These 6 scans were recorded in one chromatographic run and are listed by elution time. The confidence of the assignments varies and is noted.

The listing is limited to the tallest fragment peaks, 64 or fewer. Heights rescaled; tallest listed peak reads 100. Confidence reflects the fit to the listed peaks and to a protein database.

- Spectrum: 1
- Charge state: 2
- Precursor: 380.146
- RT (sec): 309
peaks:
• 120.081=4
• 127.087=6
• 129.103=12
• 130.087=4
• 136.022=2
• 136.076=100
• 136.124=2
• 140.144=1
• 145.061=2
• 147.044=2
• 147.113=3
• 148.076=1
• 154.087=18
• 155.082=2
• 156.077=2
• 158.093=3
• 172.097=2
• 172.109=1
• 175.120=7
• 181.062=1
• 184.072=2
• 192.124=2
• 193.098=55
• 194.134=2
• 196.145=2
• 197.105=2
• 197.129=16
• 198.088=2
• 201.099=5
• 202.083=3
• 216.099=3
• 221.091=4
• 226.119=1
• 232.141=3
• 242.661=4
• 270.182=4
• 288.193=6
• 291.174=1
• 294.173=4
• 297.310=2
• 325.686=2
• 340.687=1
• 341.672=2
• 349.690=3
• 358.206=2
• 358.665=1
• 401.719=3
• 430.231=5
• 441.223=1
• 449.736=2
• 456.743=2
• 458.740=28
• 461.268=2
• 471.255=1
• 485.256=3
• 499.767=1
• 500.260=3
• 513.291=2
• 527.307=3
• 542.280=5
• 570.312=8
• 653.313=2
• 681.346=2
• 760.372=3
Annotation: nothing assigned
Match: no peptide assigned

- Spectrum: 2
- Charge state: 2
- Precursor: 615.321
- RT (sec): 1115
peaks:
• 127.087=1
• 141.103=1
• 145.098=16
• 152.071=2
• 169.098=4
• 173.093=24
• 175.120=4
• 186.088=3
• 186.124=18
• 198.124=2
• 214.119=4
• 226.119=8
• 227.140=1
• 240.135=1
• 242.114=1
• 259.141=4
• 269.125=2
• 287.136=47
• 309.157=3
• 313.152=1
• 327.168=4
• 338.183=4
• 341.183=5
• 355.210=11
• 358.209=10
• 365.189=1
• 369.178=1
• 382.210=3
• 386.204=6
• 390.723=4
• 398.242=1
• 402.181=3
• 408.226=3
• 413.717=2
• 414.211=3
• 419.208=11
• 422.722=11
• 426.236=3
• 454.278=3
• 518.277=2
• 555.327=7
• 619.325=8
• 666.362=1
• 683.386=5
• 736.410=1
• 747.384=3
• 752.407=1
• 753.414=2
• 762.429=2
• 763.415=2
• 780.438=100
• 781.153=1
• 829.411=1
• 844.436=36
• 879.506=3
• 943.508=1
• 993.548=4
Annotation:
y1+ +R	175.120
y3+ +PM[Oxidation]	419.208
y4+ +V	518.277
y5+ +T	619.325
y6+ +Q	747.384
y7+ +P	844.436
y7++	422.722
y8+ +V	943.508
b2+ +TA	173.093
b3+ +N	287.136
b4+ +V	386.204
y3-CH4SO+	355.210
y3-NH3+	402.181
y4-CH4SO+	454.278
y5-CH4SO+	555.327
y6-CH4SO+	683.386
y6-H2O++	365.189
y7-CH4SO+	780.438
y7-CH4SO++	390.723
y7-H2O++	413.717
y7-NH3++	414.211
y8-CH4SO+	879.506
y9-CH4SO+	993.548
b3-H2O+	269.125
b4-NH3+	369.178
a2+	145.098
a3+	259.141
a4+	358.209
AN internal	186.088
NV-CO internal	186.124
PQ-CO internal	198.124
NV internal	214.119
PQ internal	226.119
PQT-H2O internal	309.157
PQT internal	327.168
ANVP internal	382.210
VPQT internal	426.236
Match: TANVPQTVPM[Oxidation]R
Probability: 99%
Mods: oxidation on M10 | Formula: C51H88N16O17S | Matched intensity: 91% | Order not fixed by the main ion series: T1-A2, P9-M10

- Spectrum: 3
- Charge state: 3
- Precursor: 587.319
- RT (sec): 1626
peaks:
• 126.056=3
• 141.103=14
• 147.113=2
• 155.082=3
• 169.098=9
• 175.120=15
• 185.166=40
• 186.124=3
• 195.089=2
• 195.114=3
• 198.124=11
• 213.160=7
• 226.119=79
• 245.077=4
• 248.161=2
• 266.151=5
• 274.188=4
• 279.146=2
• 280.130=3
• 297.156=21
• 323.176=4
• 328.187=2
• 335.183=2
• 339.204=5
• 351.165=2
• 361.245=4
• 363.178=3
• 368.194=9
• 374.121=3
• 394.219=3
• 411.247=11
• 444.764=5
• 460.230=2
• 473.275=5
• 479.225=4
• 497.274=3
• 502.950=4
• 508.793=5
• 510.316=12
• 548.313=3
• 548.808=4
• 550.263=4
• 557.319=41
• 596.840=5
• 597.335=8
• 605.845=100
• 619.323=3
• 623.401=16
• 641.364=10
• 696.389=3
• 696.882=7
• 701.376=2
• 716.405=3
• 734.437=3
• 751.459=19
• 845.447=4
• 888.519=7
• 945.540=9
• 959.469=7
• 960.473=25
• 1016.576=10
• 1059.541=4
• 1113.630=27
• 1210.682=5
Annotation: nothing assigned
Match: no peptide assigned

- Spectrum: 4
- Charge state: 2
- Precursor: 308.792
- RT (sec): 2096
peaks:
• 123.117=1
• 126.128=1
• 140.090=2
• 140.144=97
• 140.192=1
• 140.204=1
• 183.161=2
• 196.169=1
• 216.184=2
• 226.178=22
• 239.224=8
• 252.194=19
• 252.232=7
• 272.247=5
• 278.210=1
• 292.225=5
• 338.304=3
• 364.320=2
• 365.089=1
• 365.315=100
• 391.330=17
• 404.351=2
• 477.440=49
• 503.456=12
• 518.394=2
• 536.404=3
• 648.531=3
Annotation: nothing assigned
Match: none found

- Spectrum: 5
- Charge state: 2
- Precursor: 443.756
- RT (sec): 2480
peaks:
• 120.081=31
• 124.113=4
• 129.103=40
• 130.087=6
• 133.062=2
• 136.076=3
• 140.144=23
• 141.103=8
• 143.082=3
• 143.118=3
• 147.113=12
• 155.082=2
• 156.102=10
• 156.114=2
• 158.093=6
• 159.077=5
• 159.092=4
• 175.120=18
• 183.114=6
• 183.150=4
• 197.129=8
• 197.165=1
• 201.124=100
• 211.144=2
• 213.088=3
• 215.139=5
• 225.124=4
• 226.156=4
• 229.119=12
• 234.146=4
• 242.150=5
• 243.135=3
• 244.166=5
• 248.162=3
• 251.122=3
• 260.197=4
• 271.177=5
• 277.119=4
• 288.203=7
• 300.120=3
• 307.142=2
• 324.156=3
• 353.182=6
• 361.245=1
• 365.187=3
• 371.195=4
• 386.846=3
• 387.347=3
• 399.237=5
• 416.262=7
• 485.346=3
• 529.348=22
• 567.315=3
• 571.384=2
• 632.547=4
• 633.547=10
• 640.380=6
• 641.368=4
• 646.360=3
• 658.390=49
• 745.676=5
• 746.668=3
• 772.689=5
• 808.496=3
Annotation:
y1+ +R	175.120
y2+ +I	288.203
y3+ +Q	416.262
y4+ +L	529.348
y5+ +E	658.390
b2+ +DI	229.119
y1-NH3+	158.093
y2-NH3+	271.177
y3-NH3+	399.237
y5-H2O+	640.380
y5-NH3+	641.368
a2+	201.124
IE-CO internal	215.139
IE-H2O internal	225.124
LQ internal	242.150
IE internal	243.135
ELQ-H2O internal	353.182
ELQ internal	371.195
Match: DIELQIR
Probability: 90%
Mods: none | Formula: C38H67N11O13 | Matched intensity: 50% | Order not fixed by the main ion series: D1-I2

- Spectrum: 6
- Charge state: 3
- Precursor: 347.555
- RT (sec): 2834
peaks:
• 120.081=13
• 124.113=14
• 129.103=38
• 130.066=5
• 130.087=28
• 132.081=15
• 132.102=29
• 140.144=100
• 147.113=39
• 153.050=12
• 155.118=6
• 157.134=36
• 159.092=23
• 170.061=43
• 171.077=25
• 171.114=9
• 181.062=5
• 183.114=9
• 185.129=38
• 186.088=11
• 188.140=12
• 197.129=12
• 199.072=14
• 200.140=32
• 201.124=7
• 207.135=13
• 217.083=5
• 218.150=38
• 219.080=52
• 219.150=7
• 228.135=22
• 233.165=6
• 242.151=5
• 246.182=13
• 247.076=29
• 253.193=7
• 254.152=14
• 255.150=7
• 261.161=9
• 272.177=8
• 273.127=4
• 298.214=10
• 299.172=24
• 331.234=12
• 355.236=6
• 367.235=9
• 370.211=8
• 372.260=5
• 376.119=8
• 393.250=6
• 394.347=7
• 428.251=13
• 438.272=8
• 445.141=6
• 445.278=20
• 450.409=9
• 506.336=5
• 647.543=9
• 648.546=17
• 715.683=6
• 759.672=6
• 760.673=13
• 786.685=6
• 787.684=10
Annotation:
y1+ +K	147.113
y2+ +A	218.150
y3+ +I	331.234
y4+ +N	445.278
b2+ +LA	185.129
b3+ +L	298.214
b4+ +G	355.236
y1-H2O+	129.103
y1-NH3+	130.087
y2-H2O+	200.140
y2-NH3+	201.124
y4-NH3+	428.251
a2+	157.134
ALG internal	242.151
LGQ internal	299.172
ALGQ internal	370.211
Match: LALGQINIAK
Probability: 99%
Mods: none | Formula: C47H85N13O13 | Matched intensity: 34% | Order not fixed by the main ion series: L1-A2, Q5-I6

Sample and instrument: Species of origin: Homo sapiens. Anti-Flag immunoprecipitation of YAP from transfected HEK293T cells, trypsin digestion 16 h, C18 ZipTip desalting; nano-LC (Easy nLC, 12 cm C18 1.9 µm column) on LTQ Orbitrap Elite; label-free phosphosite quantitation by extracted ion chromatograms. Experimental condition: strain: HEK293T; material: cells; genotype: Flag-YAP with HA-TAK1 kinase-dead overexpression; extract: anti-Flag immunoprecipitate (YAP). Digested with trypsin. Instrument = LTQ Orbitrap Elite; fragmentation = HCD.